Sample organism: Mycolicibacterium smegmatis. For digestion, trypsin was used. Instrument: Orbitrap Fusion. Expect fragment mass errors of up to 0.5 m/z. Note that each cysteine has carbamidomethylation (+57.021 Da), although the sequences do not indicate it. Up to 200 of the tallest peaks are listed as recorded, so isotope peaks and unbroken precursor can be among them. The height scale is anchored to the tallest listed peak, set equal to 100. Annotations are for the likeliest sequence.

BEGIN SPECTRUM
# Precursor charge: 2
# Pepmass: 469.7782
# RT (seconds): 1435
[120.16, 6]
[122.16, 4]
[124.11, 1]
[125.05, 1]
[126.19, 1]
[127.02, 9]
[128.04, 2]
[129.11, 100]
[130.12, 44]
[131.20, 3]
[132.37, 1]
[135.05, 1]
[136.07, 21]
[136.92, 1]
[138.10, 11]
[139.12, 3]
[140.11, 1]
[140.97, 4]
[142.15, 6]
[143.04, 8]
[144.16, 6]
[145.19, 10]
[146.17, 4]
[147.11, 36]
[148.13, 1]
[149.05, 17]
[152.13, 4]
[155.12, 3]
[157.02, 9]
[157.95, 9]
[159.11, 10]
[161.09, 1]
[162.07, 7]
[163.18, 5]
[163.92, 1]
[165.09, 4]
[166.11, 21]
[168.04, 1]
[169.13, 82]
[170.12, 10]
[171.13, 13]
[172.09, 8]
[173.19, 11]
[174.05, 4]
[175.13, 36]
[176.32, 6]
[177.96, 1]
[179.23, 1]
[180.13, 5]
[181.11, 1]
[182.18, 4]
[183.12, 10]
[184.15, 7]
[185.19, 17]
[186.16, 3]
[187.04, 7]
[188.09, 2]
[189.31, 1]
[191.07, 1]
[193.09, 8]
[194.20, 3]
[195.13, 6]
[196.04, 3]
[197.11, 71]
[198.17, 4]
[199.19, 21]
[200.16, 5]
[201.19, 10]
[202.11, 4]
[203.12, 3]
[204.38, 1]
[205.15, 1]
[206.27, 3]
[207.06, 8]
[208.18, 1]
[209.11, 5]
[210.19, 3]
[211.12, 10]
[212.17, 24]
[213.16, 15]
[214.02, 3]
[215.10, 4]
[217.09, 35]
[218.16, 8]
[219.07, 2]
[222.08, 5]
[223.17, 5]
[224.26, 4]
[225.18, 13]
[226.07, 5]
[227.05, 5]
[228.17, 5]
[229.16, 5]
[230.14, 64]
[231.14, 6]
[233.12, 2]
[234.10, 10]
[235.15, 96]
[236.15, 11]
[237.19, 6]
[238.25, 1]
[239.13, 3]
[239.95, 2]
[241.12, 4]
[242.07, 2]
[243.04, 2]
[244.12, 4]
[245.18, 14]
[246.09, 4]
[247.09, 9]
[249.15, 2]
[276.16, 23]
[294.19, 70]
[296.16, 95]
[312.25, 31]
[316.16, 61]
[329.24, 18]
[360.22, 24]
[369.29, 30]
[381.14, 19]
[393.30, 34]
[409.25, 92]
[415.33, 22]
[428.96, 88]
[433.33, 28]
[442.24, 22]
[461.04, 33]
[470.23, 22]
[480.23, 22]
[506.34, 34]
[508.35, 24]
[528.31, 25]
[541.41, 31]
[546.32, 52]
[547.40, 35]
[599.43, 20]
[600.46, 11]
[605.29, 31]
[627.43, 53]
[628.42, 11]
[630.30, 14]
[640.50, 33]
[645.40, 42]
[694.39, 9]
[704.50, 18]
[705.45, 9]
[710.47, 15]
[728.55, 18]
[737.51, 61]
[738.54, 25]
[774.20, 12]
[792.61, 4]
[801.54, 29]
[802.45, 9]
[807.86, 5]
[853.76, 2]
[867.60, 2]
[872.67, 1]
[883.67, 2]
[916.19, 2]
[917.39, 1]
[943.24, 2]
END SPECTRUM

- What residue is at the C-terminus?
  K, that is, lysine.

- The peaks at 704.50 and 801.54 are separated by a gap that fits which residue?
  Observed difference: 97.04. Matching residue: proline (P). Residue mass: 97.05.

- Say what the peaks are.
  147.11 y1 +K; 294.19 y2 +M(+15.99); 393.30 y3 +V; 506.34 y4 +L; 605.29 y5 +V; 704.50 y6 +V; 801.54 y7 +P; 235.15 b2 +HP; 433.33 b4 +VV; 546.32 b5 +L; 645.40 b6 +V; 129.11 y1-H2O; 276.16 y2-H2O; 217.09 b2-H2O; 316.16 b3-H2O; 415.33 b4-H2O; 528.31 b5-H2O; 627.43 b6-H2O; 207.06 a2; 461.04 precursor-H2O^2; 628.42 b6-H2O 13C; 705.45 y6 13C; 802.45 y7 13C

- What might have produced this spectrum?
  HPVVLVM(+15.99)K
Est. probability: 99%
Also possible: none found

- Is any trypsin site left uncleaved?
  Zero missed sites.

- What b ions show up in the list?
  b2, b4, b5 and b6.